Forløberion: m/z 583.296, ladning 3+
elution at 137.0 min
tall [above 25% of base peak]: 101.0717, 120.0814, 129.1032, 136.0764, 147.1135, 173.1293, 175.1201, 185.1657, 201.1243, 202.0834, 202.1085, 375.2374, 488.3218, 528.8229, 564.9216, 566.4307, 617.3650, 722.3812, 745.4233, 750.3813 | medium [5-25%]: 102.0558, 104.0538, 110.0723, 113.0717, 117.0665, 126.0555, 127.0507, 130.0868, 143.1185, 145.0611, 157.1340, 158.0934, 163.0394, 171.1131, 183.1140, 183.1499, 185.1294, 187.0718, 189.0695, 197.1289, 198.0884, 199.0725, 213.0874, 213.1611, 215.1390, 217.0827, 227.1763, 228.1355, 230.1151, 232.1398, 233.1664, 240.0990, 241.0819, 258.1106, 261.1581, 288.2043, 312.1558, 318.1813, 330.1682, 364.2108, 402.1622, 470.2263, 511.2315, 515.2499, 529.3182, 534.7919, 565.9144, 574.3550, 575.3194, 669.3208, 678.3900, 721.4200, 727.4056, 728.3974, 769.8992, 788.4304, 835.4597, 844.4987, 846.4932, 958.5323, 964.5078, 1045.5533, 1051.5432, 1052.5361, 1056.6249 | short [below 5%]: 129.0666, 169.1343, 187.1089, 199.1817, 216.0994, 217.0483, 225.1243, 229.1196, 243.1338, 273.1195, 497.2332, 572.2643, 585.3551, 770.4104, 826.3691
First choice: GSQELGMSNVQELSLR (almost certain)
PTMs: none | Intensity explained: 35% | From protein: Brefeldin A-inhibited guanine nucleotide-exchange protein 1 (ARFGEF1, Q9Y6D6) | Residues: 594-609 | Organism: Homo sapiens | Observed mass: 1746.866 Da | Stretches of unproven order: G1-S2
What each peak is: [(745.42, "y6"), (617.37, "y5"), (488.32, "y4"), (175.12, "y1"), (101.07, "Q immonium"), (375.24, "y3"), (728.40, "y6-NH3"), (312.16, "internal ELS-H2O"), (104.05, "M immonium"), (844.50, "y7"), (364.21, "y6-H2O++"), (402.16, "b4"), (102.06, "E immonium"), (1045.55, "y9"), (330.17, "internal ELS"), (515.25, "b5"), (958.53, "y8"), (127.05, "b2-H2O"), (288.20, "y2"), (727.41, "y6-H2O"), (158.09, "y1-NH3"), (145.06, "b2"), (117.07, "a2"), (273.12, "b3"), (497.23, "b5-H2O"), (572.26, "b6")]

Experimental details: Species of origin: Homo sapiens. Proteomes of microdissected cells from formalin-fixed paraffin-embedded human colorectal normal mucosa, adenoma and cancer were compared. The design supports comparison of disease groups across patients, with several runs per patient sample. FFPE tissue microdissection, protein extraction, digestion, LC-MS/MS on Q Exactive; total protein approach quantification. The sample: material: colorectal tissue, microdissected cells (FFPE); clinical group: adenoma. The digestion used trypsin. These are HCD spectra.